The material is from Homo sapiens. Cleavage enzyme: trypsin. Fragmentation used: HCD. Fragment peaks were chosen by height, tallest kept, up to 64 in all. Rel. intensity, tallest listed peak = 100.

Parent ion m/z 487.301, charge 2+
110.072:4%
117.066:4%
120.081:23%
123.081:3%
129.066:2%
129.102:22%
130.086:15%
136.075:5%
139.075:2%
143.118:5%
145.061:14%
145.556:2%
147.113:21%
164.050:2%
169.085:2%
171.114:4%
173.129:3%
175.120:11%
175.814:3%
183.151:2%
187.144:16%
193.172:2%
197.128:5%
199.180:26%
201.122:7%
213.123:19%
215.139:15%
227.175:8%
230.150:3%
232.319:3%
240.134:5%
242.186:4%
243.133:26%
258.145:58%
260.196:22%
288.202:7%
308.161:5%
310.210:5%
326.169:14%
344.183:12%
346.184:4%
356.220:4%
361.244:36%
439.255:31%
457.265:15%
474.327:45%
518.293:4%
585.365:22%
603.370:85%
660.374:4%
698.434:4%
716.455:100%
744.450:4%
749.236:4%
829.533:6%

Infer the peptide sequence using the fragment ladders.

A precursor at m/z 487.301 with charge 2+ means a neutral mass of 972.587 Da.

Starting from water plus a proton (19.018), the y series reads from the C-terminus:
y1 147.113: +128.095 = K
y2 260.196: +113.083 = L/I
y3 361.244: +101.048 = T
y4 474.327: +113.083 = L/I
y5 603.370: +129.043 = E
y6 716.455: +113.085 = L/I
y7 829.533: +113.078 = L/I
Last y ion to whole peptide (MH+): 144.06 = tentatively G + S, order unknown

b ladder (N-terminus first), start = proton (1.007):
b2 145.061: +144.054 = tentatively G + S, order unknown
b3 258.145: +113.084 = L/I

These singly charged ions give only part of the sequence: {144.054}LLELTLK. Mass does not tell L from I, so L stands for either.

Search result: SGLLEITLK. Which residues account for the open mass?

SG weighs 144.053, for the gap of 144.054.
The peptide's calculated mass is 972.586 Da.

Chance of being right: 0.99
Marked peaks:
* 716.455 = y_6
* 603.370 = y_5
* 258.145 = b_3
* 474.327 = y_4
* 361.244 = y_3
* 243.133 = internal-LE
* 199.180 = internal-LL-CO
* 585.365 = y_5-H2O
* 260.196 = y_2
* 129.102 = y_1-H2O
* 147.113 = y_1
* 187.144 = internal-IT-CO
* 130.086 = y_1-NH3
* 215.139 = internal-IT
* 457.265 = internal-LEIT
* 326.169 = internal-EIT-H2O
* 145.061 = b_2
* 344.183 = internal-EIT
* 227.175 = internal-LL
* 829.533 = y_7
* 143.118 = internal-GL-CO
* 197.128 = internal-IT-H2O
* 240.134 = b_3-H2O
* 117.066 = a_2
* 171.114 = internal-GL
* 242.186 = y_2-H2O
* 356.220 = internal-LLE
* 230.150 = a_3